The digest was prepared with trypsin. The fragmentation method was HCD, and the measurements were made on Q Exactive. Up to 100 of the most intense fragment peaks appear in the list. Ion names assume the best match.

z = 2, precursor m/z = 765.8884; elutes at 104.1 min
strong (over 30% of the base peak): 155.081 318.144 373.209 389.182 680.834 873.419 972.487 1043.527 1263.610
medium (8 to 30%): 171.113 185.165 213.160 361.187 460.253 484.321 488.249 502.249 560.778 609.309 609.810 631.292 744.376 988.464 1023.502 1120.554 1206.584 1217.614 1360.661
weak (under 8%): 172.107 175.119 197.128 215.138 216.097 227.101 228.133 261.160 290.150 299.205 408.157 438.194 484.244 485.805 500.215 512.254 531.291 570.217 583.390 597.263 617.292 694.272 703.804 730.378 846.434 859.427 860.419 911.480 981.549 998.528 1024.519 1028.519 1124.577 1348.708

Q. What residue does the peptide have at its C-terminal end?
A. That is lysine (K).

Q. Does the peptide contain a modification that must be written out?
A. None to report.

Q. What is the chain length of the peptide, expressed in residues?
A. 14 residues in total.

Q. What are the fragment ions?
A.
- y12 2+, 680.834
- y7, 873.419
- y8, 972.487
- y9, 1043.527
- y3, 373.209
- y11, 1263.610
- internal PGY, 318.144
- internal PGYA, 389.182
- internal PG, 155.081
- y12, 1360.661
- y10, 1206.584
- b5, 488.249
- y6, 744.376
- a5, 460.253
- b2, 171.113
- y5, 631.292
- y4, 502.249
- internal PGYAVE, 617.292
- y4-H2O, 484.244
- internal EP, 227.101

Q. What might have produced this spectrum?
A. GIPGYAVELEEPEK, probability 99%

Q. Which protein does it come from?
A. Large ribosomal RNA subunit accumulation protein YceD (aq_1103, O67188), residues 140 to 153.

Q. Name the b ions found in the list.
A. b2 and b5.

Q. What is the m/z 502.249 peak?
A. That's y4 at m/z 502.249, in other words the last 4 residues (EPEK), charge 1+.